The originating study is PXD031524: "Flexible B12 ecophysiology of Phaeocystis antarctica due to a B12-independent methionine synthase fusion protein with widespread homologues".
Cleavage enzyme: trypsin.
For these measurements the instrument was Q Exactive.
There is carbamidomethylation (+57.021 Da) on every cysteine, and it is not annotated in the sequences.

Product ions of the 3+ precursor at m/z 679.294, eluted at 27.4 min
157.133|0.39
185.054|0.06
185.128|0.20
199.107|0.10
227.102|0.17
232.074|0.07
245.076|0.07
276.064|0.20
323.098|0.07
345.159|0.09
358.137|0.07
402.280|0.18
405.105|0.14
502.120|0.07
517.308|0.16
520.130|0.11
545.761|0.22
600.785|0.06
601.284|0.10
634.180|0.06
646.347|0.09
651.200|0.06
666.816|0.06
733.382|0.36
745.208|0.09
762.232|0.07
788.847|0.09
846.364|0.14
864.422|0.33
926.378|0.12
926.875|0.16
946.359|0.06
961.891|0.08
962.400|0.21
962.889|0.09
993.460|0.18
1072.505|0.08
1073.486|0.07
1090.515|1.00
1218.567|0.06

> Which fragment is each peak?
* 402.280 = y3
* 517.308 = y4
* 646.347 = y5
* 733.382 = y6
* 864.422 = y7
* 993.460 = y8
* 1090.515 = y9
* 545.761 = y9(2+)
* 1218.567 = y10
* 666.816 = y11(2+)
* 788.847 = y13(2+)
* 846.364 = y14(2+)
* 926.378 = y15(2+)
* 961.891 = y16(2+)
* 185.128 = b2
* 345.159 = b3
* 946.359 = b8
* 1072.505 = y9-H2O
* 1073.486 = y9-NH3
* 600.785 = y10-H2O(2+)
* 601.284 = y10-NH3(2+)
* 157.133 = a2
* 199.107 = internal PE-CO
* 227.102 = internal PE
* 232.074 = internal AC
* 245.076 = internal DE
* 276.064 = internal CD
* 358.137 = internal DNQ
* 405.105 = internal CDE
* 520.130 = internal CDED
* 926.875 = y15(2+)+i

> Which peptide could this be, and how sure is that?
LACDEDNQPEMSEDRVK
ID confidence: very strong, 99%